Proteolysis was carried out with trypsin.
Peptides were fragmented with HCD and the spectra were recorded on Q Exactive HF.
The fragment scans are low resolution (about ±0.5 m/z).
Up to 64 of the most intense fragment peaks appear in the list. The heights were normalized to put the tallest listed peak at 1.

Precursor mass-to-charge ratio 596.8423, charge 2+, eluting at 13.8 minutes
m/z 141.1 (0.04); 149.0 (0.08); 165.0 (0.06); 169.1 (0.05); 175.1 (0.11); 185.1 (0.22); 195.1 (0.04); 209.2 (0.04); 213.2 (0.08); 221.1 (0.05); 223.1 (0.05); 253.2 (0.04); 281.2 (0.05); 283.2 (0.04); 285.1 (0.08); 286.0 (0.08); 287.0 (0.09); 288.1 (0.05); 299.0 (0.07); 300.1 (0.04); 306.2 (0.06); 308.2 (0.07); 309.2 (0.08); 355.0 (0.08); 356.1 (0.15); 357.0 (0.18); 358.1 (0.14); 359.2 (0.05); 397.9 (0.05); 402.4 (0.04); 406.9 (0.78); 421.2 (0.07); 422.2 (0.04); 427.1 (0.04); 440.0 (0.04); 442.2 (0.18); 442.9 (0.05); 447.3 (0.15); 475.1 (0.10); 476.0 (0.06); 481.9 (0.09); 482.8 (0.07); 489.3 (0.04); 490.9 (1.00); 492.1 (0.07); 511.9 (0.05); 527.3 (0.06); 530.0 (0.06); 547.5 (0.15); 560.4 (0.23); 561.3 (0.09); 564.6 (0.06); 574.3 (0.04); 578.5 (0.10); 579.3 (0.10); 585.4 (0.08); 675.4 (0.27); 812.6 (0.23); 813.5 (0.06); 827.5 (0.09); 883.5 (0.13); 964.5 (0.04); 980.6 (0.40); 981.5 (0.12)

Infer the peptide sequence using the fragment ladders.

In neutral form, the 2+ precursor at m/z 596.8423 has a mass of 1191.670 Da.

The y series is read from the C-terminus and starts from water plus a proton (19.018):
y1 175.1: +156.1 = R
y3 402.4: +227.3 = a gap that may be A + R, or K/Q + V, or L/I + N (this step gives no order)
y4 489.3: +86.9 = S
y5 560.4: +71.1 = A
y6 675.4: +115.0 = D
y7 812.6: +137.2 = H
y8 883.5: +70.9 = A
y9 980.6: +97.1 = P
Mass difference, last y ion to MH+: 212.1 = a gap that may be D + P, or L/I + V (this step gives no order)

Result: {212.1}PAHDAS{227.3}R, incomplete where a mass is shown.

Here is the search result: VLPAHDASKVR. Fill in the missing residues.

- VL: calculated 212.152, observed 212.1
- KV: calculated 227.163, observed 227.3
Its calculated mass is 1191.672 Da, and the precursor gives 1191.670.

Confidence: secure
Peak assignments: y1 at 175.1; y3 at 402.4; y4 at 489.3; y5 at 560.4; y6 at 675.4; y7 at 812.6; y7^2+ at 406.9; y8 at 883.5; y8^2+ at 442.2; y9 at 980.6; y9^2+ at 490.9; y10^2+ at 547.5; b2 at 213.2; y9-H2O^2+ at 481.9; a2 at 185.1; y5 M+1 at 561.3; y7 M+1 at 813.5; y9 M+1 at 981.5